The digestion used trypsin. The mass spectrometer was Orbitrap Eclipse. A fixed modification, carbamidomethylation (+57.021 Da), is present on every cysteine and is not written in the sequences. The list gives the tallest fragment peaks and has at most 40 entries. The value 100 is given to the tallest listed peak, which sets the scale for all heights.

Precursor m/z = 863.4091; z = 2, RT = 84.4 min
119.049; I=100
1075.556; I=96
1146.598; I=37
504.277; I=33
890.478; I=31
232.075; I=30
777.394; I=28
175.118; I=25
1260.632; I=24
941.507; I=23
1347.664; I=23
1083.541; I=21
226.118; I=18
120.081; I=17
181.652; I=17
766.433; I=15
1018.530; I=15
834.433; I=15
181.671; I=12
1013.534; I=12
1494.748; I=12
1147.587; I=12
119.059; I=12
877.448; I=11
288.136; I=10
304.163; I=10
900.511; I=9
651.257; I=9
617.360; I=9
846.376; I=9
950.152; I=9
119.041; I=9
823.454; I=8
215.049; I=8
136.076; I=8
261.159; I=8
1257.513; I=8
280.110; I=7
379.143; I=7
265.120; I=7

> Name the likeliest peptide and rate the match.
ACFSNAGQLCISIER
Est. probability: 99%
Also possible: -

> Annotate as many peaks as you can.
1075.556 y9 | 1146.598 y10 | 504.277 y4 | 890.478 y7 | 232.075 b2 | 777.394 y6 | 175.118 y1 | 1260.632 y11 | 1347.664 y12 | 120.081 F immonium | 1018.530 y8 | 1494.748 y13 | 304.163 y2 | 651.257 b6 | 617.360 y5 | 379.143 b3

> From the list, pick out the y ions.
y1, y2, y4, y5, y6, y7, y8, y9, y10, y11, y12 and y13.